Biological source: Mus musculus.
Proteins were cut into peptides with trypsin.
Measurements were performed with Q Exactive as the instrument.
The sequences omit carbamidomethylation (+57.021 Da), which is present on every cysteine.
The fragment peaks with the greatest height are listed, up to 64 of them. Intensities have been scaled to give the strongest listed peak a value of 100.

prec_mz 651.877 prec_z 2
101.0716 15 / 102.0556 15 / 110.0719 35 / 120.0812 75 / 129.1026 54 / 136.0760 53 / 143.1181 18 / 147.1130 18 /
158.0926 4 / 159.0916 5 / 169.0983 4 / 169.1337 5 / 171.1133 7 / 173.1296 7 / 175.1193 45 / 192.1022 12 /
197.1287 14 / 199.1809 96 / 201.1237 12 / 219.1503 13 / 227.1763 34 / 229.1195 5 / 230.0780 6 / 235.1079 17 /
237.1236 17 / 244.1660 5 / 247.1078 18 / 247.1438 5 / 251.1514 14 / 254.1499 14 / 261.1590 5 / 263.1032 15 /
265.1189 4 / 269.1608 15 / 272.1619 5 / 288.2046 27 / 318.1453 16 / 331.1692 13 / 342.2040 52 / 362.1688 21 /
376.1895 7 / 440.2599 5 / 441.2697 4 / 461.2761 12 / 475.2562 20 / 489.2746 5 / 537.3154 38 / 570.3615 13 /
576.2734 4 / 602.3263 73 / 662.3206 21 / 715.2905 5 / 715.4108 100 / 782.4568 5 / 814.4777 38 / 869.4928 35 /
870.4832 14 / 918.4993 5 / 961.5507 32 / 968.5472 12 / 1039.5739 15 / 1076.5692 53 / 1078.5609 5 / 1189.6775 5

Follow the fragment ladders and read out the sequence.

The precursor sits at m/z 651.877 with charge 2+, so the neutral mass is 1301.739 Da.

y series, C-terminal end first, starting from the mass of water plus a proton (19.018):
y1 175.1193: +156.1015 = R
y2 288.2046: +113.0853 = L/I
y? 602.3263: +314.1217 = a gap that could be Q + W
y? 715.4108: +113.0845 = L/I
y? 814.4777: +99.0669 = V
y? 961.5507: +147.0730 = F
y? 1076.5692: +115.0185 = D
From the final y ion to the full peptide (MH+): 226.18 = a gap consistent with L/I + L/I

For the b series, read from the N-terminus and start from a proton (1.007):
b2 227.1763: +226.1690 = a gap consistent with L/I + L/I
b3 342.2040: +115.0277 = D
b4 489.2746: +147.0706 = F

These steps get as far as [226.1690]DFVL[314.1217]LR, leaving the gaps open. L = Leu or Ile.

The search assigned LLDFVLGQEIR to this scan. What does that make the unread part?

LL weighs 226.168, for the gap of 226.1690.
GQE weighs 314.123, for the gap of 314.1217.
Its calculated mass is 1301.734 Da, and the precursor gives 1301.739.

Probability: 99%
Peak identities:
101.0716	immonium Q
102.0556	immonium E
120.0812	immonium F
143.1181	internal-LG-CO
158.0926	y_1-NH3
171.1133	internal-LG
175.1193	y_1
199.1809	a_2
201.1237	internal-LD-CO
219.1503	internal-FV-CO
227.1763	b_2
229.1195	internal-LD
235.1079	internal-DF-CO
247.1438	internal-FV
263.1032	internal-DF
288.2046	y_2
342.2040	b_3
376.1895	internal-LDF
461.2761	a_4
475.2562	internal-LDFV
489.2746	b_4
602.3263	y_5
715.4108	y_6
814.4777	y_7
869.4928	b_8-NH3
961.5507	y_8
1076.5692	y_9
1189.6775	y_10